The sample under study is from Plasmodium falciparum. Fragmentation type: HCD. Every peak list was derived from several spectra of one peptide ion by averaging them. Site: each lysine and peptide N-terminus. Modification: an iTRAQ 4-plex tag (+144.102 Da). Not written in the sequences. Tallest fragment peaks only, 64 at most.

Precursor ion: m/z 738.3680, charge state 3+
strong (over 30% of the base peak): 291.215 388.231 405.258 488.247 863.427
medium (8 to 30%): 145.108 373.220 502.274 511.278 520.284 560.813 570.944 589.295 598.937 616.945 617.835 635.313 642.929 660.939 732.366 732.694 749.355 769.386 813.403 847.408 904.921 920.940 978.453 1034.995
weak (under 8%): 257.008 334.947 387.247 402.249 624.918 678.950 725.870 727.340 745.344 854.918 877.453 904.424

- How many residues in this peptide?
  16 residues.

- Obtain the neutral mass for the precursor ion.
  2212.082 Da, where the mass equals 3 times (m/z − 1.00728).

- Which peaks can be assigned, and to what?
  y1 = 291.215, y2 = 405.258, y3 = 520.284, y4 = 635.313, y5 = 749.355, y6 2+ = 511.278, y7 2+ = 560.813, y8 2+ = 617.835, y10 2+ = 725.870, y11 2+ = 769.386, y13 2+ = 863.427, y14 2+ = 920.940, y15 2+ = 978.453, b2 = 373.220, b3 = 488.247, b4 = 589.295, b13 2+ = 847.408, b14 2+ = 904.921, y2-H2O = 387.247, y2-NH3 = 388.231, y3-H2O = 502.274, y13-NH3 2+ = 854.918, b6-H2O = 745.344, precursor-H2O 3+ = 732.366, precursor-NH3 3+ = 732.694, whole tag = 145.108

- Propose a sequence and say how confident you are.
  LDDTSSSENVKNDDNK - 0.99

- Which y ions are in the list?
  y1, y2, y3, y4, y5, y6, y7, y8, y10, y11, y13, y14 and y15.

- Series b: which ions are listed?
  b2, b3, b4, b13 and b14.